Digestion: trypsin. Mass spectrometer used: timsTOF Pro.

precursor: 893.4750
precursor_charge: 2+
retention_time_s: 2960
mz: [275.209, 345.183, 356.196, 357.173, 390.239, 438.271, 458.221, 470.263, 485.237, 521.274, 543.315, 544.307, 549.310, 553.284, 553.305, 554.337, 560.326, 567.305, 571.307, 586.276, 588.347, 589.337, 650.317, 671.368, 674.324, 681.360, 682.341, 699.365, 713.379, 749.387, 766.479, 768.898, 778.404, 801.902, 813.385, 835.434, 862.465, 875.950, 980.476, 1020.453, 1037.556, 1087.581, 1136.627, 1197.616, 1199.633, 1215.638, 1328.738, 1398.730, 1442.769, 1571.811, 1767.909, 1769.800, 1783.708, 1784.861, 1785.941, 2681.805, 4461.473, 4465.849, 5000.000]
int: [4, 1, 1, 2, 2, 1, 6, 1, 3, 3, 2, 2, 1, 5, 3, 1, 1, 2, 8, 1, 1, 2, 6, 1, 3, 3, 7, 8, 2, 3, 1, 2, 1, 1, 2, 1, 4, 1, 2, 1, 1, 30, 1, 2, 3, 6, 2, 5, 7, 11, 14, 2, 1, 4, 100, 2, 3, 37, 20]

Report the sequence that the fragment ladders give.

The precursor has m/z 893.4750 and charge 2+, which gives a neutral mass of 1784.935 Da.

y ladder, read from the C-terminal end, beginning with water plus a proton (19.018):
y2 275.209: +256.191 = tentatively K + K
y3 390.239: +115.030 = D
y4 521.274: +131.035 = M
y5 650.317: +129.043 = E
y6 749.387: +99.070 = V
y7 862.465: +113.078 = L/I
y9 1087.581: +225.116 = possibly P + Q
y10 1215.638: +128.057 = Q
y11 1328.738: +113.100 = L/I
y12 1442.769: +114.031 = N
y13 1571.811: +129.042 = E
Last y ion to whole peptide (MH+): 214.13 = possibly L/I + T

We read the b series from the N-terminus, starting from a proton (1.007):
b 458.221: +457.214 = a stretch that the mass alone does not identify
b 571.307: +113.086 = L/I
b 699.365: +128.058 = Q
b 1037.556: +338.191 = a stretch that the mass alone does not identify
b 1136.627: +99.071 = V

These singly charged ions give only part of the sequence: (214.13 Da)ENLQ(225.116 Da)LVEMD(256.191 Da). L = Leu or Ile.

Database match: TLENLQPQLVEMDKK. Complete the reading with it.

TL weighs 214.132, for the gap of 214.13.
PQ weighs 225.111, for the gap of 225.116.
KK weighs 256.190, for the gap of 256.191.
Whole peptide: calculated 1784.934 Da, measured 1784.935.

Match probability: 99%
What each peak is:
275.209  y2
390.239  y3
521.274  y4
650.317  y5
749.387  y6
862.465  y7
1087.581  y9
1215.638  y10
1328.738  y11
1442.769  y12
1571.811  y13
458.221  b4
571.307  b5
699.365  b6
1037.556  b9
1136.627  b10
1197.616  y10-H2O
713.379  y12-NH3²⁺
553.305  b5-H2O
681.360  b6-H2O
682.341  b6-NH3
778.404  b7-H2O
543.315  a5
671.368  a6
1785.941  precursor
438.271  int. PQLV
470.263  int. LENL
485.237  int. ENLQ